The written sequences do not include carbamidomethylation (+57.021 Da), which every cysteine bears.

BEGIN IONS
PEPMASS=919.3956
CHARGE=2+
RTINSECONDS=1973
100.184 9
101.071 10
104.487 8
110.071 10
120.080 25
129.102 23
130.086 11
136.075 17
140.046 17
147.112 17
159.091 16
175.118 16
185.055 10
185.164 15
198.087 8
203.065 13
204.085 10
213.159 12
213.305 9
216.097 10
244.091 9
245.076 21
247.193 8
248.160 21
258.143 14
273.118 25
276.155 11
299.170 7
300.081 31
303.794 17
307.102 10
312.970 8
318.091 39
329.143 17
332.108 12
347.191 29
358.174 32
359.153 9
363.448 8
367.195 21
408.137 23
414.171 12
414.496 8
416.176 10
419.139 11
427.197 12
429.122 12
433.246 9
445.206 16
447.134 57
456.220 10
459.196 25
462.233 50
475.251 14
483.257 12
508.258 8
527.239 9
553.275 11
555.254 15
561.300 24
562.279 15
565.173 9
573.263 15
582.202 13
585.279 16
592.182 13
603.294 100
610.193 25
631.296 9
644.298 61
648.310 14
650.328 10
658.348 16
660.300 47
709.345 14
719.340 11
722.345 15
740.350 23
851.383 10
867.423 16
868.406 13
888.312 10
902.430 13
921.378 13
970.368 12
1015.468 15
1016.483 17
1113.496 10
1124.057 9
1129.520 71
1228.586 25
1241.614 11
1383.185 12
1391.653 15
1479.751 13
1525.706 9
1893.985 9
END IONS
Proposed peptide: DSDEYVNFQHPEETK
Probability correct: 99%
Error: -2.0 ppm
Matched intensity: 42%
Source protein: Reticulocalbin-3 (LOC116294963, A0A6P8HSW0)
Termini: one end was not made by the enzyme
Stretches of unproven order: D1-S2, P11-E13
Assigned peaks: 603.294 = y5, 1129.520 = y9, 447.134 = b4, 318.091 = b3, 300.081 = b3-H2O, 610.193 = b5, 1228.586 = y10, 120.080 = imm(F), 408.137 = internal DEY, 129.102 = y1-H2O, 740.350 = y6, 248.160 = y2, 147.112 = y1, 136.075 = imm(Y), 585.279 = y5-H2O, 722.345 = y6-H2O, 1391.653 = y11, 1015.468 = y8, 582.202 = a5, 203.065 = b2, 592.182 = b5-H2O, 868.406 = y7, 429.122 = b4-H2O, 332.108 = internal SDE, 970.368 = b8, 130.086 = y1-NH3, 419.139 = a4, 110.071 = imm(H), 185.055 = b2-H2O, 101.071 = imm(Q), 851.383 = y7-NH3

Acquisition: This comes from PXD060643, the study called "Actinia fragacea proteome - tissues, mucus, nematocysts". The analysed material came from Actinia fragacea. Recorded for this sample: extract: SDT buffer protein extract, trypsin digest. The protease used was trypsin. The spectra were recorded on Q Exactive HF.